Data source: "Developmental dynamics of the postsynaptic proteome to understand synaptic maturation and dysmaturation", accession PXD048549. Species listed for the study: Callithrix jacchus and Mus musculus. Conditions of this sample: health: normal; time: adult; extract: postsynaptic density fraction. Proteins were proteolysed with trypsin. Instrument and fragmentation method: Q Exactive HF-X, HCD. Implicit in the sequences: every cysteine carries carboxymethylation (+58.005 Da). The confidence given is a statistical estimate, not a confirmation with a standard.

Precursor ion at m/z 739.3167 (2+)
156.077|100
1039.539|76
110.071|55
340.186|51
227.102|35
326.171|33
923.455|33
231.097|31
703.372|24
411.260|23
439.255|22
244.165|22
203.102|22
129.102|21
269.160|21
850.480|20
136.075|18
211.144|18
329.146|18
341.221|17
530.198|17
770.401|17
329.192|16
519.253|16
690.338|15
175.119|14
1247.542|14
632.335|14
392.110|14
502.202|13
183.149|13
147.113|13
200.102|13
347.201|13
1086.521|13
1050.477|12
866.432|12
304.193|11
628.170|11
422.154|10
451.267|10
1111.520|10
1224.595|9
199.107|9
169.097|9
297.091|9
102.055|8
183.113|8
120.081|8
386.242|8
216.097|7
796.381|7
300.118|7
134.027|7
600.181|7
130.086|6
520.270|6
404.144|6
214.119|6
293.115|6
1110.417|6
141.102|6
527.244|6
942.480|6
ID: TECYGYALGDATR
Match probability: 99%
Molecular formula: C62H92N16O24S
Error: -0.2 ppm
Explained intensity: 24%
Backbone bonds with an ion: 9 of 12
Precursor neutral mass: 1476.619 Da
Residues the ladder does not order: T1-E2, G9-D10, A11-T12
Fragment assignments: y9 923.455 | b2 231.097 | y7 703.372 | a2 203.102 | Y immonium 136.075 | y3-H2O 329.192 | y5 519.253 | y1 175.119 | y11 1247.542 | y6 632.335 | b3 392.110 | y3 347.201 | y10 1086.521 | y8 866.432 | E immonium 102.055
Probable second peptide in the scan: LPEVPTAPATDAAPK/2 at m/z 739.40, with y1 147.113 | b2 211.144 | y2 244.165 | b3 340.186 | y4 386.242 | b4 439.255 | y8 770.401 | y10 942.480 | y11 1039.539